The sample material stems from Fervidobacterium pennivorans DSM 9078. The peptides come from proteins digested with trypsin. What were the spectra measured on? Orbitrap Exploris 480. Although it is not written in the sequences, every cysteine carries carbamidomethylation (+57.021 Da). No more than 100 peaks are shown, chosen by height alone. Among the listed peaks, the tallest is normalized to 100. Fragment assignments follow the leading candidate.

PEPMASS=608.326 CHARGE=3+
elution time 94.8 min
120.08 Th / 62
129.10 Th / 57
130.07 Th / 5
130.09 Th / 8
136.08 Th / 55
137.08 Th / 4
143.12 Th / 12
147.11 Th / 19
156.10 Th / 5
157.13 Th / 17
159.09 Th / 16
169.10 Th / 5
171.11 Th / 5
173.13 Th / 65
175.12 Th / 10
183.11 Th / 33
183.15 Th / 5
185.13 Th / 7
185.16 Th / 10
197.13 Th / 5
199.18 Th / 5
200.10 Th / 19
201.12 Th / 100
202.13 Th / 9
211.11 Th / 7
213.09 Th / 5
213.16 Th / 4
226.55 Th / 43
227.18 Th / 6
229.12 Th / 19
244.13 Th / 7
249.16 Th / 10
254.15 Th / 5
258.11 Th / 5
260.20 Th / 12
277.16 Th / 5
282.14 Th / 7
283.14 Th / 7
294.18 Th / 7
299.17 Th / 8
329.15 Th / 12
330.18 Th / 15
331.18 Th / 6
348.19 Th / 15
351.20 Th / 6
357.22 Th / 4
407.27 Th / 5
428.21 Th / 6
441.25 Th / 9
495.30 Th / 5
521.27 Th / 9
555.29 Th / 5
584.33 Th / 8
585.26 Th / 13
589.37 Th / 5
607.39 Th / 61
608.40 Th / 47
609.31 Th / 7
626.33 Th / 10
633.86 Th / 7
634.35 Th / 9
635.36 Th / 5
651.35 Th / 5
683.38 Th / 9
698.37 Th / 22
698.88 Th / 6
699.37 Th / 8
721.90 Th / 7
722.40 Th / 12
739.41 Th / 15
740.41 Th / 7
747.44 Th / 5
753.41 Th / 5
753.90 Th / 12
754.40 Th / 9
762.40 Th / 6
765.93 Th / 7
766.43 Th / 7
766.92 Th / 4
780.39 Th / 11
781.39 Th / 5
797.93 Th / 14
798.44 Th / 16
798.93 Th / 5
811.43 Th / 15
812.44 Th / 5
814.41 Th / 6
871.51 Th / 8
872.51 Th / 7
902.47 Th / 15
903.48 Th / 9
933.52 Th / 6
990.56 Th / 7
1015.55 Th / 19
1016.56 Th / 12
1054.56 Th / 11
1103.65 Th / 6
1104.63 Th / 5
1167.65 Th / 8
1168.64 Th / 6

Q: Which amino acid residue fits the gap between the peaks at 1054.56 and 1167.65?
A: That is a gap of 113.09, so it matches leucine or isoleucine (L/I) (residue mass 113.08).

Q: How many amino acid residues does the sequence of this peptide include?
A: The peptide has 16 residues.

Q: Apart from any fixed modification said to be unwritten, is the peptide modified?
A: Yes, oxidation on M13.

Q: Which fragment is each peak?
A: imm. F at 120.08; y1-H2O at 129.10; y1-NH3 at 130.09; y1 at 147.11; a2 at 201.12; a2 isotope at 202.13; b2-H2O at 211.11; b2 at 229.12; y2-NH3 at 277.16; b3-H2O at 282.14; y2 at 294.18; int VAQ at 299.17; int AQE at 329.15; y3 at 351.20; b4 at 428.21; y5-CH4SO at 521.27; y10^2+ at 584.33; y5 at 585.26; y11^2+ at 633.86; y6-CH4SO at 634.35; y6-CH4SO isotope at 635.36; y6 at 698.37; y6 isotope at 699.37; y7-CH4SO at 747.44; y13-H2O^2+ at 753.41; y13-NH3^2+ at 753.90; y13-NH3^2+ isotope at 754.40; y13^2+ at 762.40; y14-CH4SO^2+ at 765.93; y14-CH4SO^2+ isotope at 766.43; y14^2+ at 797.93; y14^2+ isotope at 798.44; y7 at 811.43; y7 isotope at 812.44; y9-CH4SO at 990.56; y9 at 1054.56; y10-CH4SO at 1103.65; y10 at 1167.65

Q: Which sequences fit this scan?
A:
  EVAQEVIDKLISM(ox)GFK (99%)
Likely interfering peptide: TVLYIANFFK (2+, m/z 608.34): y3 at 441.25; y4 at 555.29; y5 at 626.33; y6 at 739.41; y7 at 902.47